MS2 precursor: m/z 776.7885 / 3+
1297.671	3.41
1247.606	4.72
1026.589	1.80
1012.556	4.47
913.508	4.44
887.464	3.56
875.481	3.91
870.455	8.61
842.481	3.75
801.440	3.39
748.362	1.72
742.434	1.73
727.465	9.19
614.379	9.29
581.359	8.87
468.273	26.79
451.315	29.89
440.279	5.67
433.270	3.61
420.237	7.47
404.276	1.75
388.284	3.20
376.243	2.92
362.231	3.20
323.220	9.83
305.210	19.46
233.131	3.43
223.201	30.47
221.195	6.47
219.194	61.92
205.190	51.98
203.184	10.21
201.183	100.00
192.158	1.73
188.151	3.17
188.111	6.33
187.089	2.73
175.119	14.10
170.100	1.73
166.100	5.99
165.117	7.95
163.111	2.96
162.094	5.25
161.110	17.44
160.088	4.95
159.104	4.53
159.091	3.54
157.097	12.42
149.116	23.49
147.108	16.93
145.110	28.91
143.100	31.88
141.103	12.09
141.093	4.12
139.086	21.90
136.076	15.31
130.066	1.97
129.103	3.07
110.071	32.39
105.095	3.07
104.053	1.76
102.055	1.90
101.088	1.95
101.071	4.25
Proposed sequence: [+304.2054]-YISSDK[+304.2054]LADLYK[+304.2054] (prob. 0.99)
Modified residues: an iTRAQ 8-plex tag on the N-terminus, an iTRAQ 8-plex tag on K6 and an iTRAQ 8-plex tag on K12
Formula: C86[13C]21H174N23[15N]3O30
Calculated mass: 2327.3505 Da
Share of listed intensity explained: 20%
Backbone bonds with an ion: 9 of 11
Fragment matches: y1+ 451.315, b1+ 468.273, cleaved tag 305.210, Y immonium 136.076, y2+ 614.379, y3+ 727.465, b2+ 581.359, b5+ 870.455, a1+ 440.279, y5+ 913.508, y4+ 842.481, b9++ 801.440, y6+ 1026.589

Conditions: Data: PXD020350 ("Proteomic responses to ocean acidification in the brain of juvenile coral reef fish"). This sample is of Acanthochromis polyacanthus origin. Recorded for this sample: material: whole brain; time: juvenile, 5 weeks old; extract: protein, tryptic peptides, SCX fractionated; mixed channels: control and elevated CO2 (short-term, long-term, inter-generational) for sensitive and tolerant parental phenotypes. Peptides were produced with trypsin as the protease. Spectrometer: Q Exactive HF.